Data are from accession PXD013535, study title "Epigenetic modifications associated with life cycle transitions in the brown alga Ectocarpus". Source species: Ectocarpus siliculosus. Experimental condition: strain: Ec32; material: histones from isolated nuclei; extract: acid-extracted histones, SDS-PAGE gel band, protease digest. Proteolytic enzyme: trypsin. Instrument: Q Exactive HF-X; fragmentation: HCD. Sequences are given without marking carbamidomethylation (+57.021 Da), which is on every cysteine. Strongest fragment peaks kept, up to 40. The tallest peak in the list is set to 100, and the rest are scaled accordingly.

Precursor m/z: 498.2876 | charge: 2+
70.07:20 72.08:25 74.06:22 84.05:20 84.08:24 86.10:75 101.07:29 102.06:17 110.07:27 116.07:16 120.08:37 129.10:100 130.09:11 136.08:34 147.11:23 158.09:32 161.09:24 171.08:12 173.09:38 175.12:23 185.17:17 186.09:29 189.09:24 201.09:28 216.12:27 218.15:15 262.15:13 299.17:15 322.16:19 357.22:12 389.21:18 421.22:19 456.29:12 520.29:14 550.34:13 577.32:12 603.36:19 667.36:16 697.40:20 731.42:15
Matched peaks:
129.10 → y1-H2O+
86.10 → imm(L/I)
120.08 → imm(F)
158.09 → a2+
186.09 → b2+
84.08 → imm(K-NH3)
147.11 → y1+
697.40 → y6+
218.15 → y2+
299.17 → b3+
550.34 → y5+
130.09 → y1-NH3+
Best candidate: NALFFGKAK
Estimated confidence: 99%
Other possibilities: none
PTMs: none
Formula: C48H74N12O11
Calculated monoisotopic mass: 994.5600 Da
Bonds covered: 5 of 8
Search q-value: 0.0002
Neutral mass: 994.561 Da